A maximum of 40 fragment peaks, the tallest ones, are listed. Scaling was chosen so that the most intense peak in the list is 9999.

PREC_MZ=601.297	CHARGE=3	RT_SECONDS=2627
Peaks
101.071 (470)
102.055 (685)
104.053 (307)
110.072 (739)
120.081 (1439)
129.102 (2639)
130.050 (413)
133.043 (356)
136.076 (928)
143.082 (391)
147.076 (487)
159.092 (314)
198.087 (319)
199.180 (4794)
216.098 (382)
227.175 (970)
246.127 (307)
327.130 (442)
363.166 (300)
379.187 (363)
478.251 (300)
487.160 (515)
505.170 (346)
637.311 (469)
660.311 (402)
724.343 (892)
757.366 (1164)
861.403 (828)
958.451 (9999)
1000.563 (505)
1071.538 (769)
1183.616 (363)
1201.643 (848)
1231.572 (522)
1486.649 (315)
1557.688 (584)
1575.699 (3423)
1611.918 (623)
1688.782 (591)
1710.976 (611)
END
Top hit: IIGGTEC(cam)IPHSRPYMA
Certainty: very high
Also possible: none found
Modifications: carbamidomethylation on C7
Molecular formula: C78H124N22O23S2
Monoisotopic mass: 1800.8651 Da
Matched intensity: 68%
Bonds covered: 8 of 15
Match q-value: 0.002
Precursor neutral mass: 1800.869 Da
Residues the ladder does not order: G3-E6, R12-A16
Peaks accounted for:
immonium E 102.055
immonium M 104.053
immonium H 110.072
immonium C(cam) 133.043
immonium Y 136.076
int(GGT-H2O) 198.087
a2 199.180
int(GGT) 216.098
b2 227.175
int(PHSR) 478.251
y5 637.311
y6 724.343
y7 861.403
y8 958.451
y9 1071.538
y10 1231.572
y14-H2O 1557.688
y14 1575.699
y15 1688.782

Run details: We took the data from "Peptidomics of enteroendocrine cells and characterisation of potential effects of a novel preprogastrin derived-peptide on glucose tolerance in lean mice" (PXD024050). Species: Mus musculus. The peptides were not produced by a protease digestion step. For these measurements the instrument was Q Exactive.